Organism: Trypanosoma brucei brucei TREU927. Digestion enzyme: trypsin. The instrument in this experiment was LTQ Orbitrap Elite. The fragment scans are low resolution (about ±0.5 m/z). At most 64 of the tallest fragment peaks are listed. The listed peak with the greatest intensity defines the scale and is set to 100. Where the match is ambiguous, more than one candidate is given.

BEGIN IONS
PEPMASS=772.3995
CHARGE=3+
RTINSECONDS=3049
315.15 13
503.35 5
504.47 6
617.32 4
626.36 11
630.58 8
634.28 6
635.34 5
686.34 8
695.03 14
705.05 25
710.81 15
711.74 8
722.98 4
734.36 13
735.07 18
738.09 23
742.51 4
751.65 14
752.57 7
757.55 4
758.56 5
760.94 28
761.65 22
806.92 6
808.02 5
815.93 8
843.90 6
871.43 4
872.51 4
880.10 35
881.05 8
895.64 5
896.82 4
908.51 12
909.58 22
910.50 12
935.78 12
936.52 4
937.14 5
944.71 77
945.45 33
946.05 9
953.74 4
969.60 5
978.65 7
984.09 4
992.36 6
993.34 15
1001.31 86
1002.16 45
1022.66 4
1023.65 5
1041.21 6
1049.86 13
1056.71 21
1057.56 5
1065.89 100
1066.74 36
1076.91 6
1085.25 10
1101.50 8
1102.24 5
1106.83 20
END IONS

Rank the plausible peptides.
1) NAELEEQLHEVQHQWLLAK | 99%

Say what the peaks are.
1065.89 [y17^2] | 1001.31 [y16^2] | 944.71 [y15^2] | 880.10 [y14^2] | 909.58 [b8-H2O] | 1056.71 [y17-H2O^2] | 710.81 [b12^2 or y17^3] | 993.34 [b16^2] | 695.03 [y11^2] | 751.65 [y12^2] | 1049.86 [b17^2] | 315.15 [b3] | 910.50 [b8-H2O isotope] | 626.36 [y10^2] | 1085.25 [b18^2] | 630.58 [y5] | 686.34 [b6] | 1023.65 [y8] | 758.56 [y6] | 895.64 [y7]

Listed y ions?
y5, y6, y7, y8, y10, y11, y12, y14, y15, y16 and y17.

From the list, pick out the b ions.
b3, b6, b16, b17 and b18.

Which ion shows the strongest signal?
Assignment for m/z 1065.89: y17^2, i.e. the last 17 residues (ELEEQLHEVQHQWLLAK), charge 2+.

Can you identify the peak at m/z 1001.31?
m/z 1001.31 represents y16^2, namely the last 16 residues (LEEQLHEVQHQWLLAK), charge 2+.